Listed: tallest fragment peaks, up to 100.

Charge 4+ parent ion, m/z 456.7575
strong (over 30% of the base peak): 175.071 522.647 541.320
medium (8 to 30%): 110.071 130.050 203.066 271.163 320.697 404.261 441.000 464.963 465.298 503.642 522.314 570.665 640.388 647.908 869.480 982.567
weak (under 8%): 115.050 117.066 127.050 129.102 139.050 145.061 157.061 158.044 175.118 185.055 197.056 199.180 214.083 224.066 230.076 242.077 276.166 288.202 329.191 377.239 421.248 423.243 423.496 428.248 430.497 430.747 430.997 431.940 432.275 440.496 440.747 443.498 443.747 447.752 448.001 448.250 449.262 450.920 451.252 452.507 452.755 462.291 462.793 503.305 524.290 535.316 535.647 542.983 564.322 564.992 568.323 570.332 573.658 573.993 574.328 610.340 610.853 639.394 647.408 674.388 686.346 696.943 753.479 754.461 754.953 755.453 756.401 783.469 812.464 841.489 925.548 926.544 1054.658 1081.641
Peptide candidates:
- DSGGDVTRIGLIVHKTR, 0.99
PTMs: none; Formula: C77H134N26O25; Theoretical neutral mass: 1823.0013 Da; Error: -0.2 ppm; Explained intensity: 70%; Backbone bonds with an ion: 13 of 16; Protein's organism: Homo sapiens; Measured neutral mass: 1823.001 Da; Order not fixed by the main ion series: T7-I9, G10-L11
Peak labels: 110.071 imm(H), 115.050 int GG, 117.066 int SG-CO, 127.050 int SG-H2O, 145.061 int SG, 175.071 a2+, 175.118 y1+, 185.055 b2-H2O+, 203.066 b2+, 230.076 int GGD, 242.077 b3-H2O+, 271.163 y4++, 276.166 y2+, 320.697 y5++, 377.239 y6++, 404.261 y3+, 431.940 y11+++, 432.275 y11+++ iso1, 462.291 y8++, 464.963 y12+++, 465.298 y12+++ iso1, 503.305 y13+++, 503.642 y13+++ iso1, 522.314 y14+++, 522.647 y14+++ iso1, 524.290 y4-NH3+, 541.320 y4+, 570.332 y16+++, 570.665 y16+++ iso1, 640.388 y5+, 647.408 y11++, 647.908 y11++ iso1, 696.943 y12++, 753.479 y6+, 754.461 y13++

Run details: The biological material was derived from Homo sapiens. Proteins were subjected to digestion with trypsin. Method used for fragmentation: HCD.